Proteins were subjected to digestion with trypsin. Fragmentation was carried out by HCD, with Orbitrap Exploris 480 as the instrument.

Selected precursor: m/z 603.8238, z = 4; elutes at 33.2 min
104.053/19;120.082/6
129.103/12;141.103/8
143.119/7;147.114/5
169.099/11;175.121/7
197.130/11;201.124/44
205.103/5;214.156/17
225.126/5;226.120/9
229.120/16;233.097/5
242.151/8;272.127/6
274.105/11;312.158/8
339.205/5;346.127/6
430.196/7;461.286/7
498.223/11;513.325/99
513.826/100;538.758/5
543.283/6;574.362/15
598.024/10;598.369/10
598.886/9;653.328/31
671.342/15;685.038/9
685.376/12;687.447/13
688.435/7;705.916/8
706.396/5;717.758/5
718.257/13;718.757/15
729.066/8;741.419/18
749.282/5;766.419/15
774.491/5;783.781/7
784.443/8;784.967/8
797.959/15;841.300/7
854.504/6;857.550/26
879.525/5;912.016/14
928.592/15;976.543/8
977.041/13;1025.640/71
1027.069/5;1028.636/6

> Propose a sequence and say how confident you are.
DLMTEDLIALRHDDSLLSAKR
Estimated confidence: 0.99
Competing matches: none

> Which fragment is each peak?
175.12 y1
461.29 y4
574.36 y5
687.45 y6
774.49 y7
741.42 y13²⁺
797.96 y14²⁺
854.50 y15²⁺
912.02 y16²⁺
976.54 y17²⁺
1027.07 y18²⁺
685.04 y18³⁺
766.42 y20³⁺
229.12 b2
201.12 a2
346.13 int. TED
104.05 immonium M
685.38 y18³⁺ isotope
977.04 y17²⁺ isotope
Likely co-fragmented peptide: QLSADVGIPAGLIELGKK/3 at m/z 603.69, with y1 147.11, b2 242.15, b7 671.34, y8 857.55, y9 928.59, y10 1025.64